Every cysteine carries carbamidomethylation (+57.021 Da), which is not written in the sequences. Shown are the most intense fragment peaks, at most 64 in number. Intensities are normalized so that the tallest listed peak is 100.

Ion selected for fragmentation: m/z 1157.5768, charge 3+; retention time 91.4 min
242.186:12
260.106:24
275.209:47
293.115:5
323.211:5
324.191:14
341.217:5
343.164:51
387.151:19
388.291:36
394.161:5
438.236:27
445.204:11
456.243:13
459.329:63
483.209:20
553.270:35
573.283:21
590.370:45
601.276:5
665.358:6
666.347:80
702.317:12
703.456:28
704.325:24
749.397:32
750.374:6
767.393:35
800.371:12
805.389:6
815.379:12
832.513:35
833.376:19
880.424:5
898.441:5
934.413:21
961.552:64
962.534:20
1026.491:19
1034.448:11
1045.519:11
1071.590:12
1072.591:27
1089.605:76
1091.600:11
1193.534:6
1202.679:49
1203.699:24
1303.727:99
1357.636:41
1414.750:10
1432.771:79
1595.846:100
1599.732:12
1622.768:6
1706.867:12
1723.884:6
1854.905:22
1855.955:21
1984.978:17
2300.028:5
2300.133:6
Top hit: QVLDNLTMEKSDLEMQYETLQEELMALKK (0.99)
Mods: none
Theoretical neutral mass: 3469.7030 Da
Precursor mass error: +1.6 ppm
Matched intensity: 76%
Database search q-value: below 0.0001
Taxon: Homo sapiens
Precursor neutral mass: 3469.709 Da
Marked peaks:
- int(LK), 242.19
- int(MQ), 260.11
- y2, 275.21
- int(YE), 293.12
- b3-H2O, 323.21
- b3-NH3, 324.19
- b3, 341.22
- int(LDN), 343.16
- int(QEE), 387.15
- y3, 388.29
- int(YET), 394.16
- b4-H2O, 438.24
- b4, 456.24
- y4, 459.33
- b5-NH3, 553.27
- y5, 590.37
- b6-H2O, 665.36
- b6-NH3, 666.35
- y6, 703.46
- b7-NH3, 767.39
- b14-NH3²⁺, 800.37
- b8-NH3, 898.44
- y8, 961.55
- b9-H2O, 1026.49
- y9-H2O, 1071.59
- y9-NH3, 1072.59
- y9, 1089.61
- y10, 1202.68
- y11, 1303.73
- b12-NH3, 1357.64
- y12-H2O, 1414.75
- y12, 1432.77
- y13, 1595.85
- b14-NH3, 1599.73
- y14-NH3, 1706.87
- y14, 1723.88
- y15, 1854.91

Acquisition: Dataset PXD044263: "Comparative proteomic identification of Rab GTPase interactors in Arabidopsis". The analysed material came from Arabidopsis thaliana. Liquid-grown seedling roots treated with NAA; DTSSP crosslinking, microsome solubilisation in CHAPS, anti-GFP magnetic bead co-IP; short SDS-PAGE, in-gel trypsin digestion; C18 nanoLC 60 min gradient, Q Exactive HF, top-12 HCD. Recorded for this sample: strain: Col-0; material: roots; treatment: naphthyl acetic acid; dose: 5 µM; time: 3 days after treatment (17 days growth); medium: 0.3x Murashige and Skoog, 1% sucrose, liquid; extract: anti-GFP co-immunoprecipitation of crosslinked microsomes. The digest was prepared with trypsin.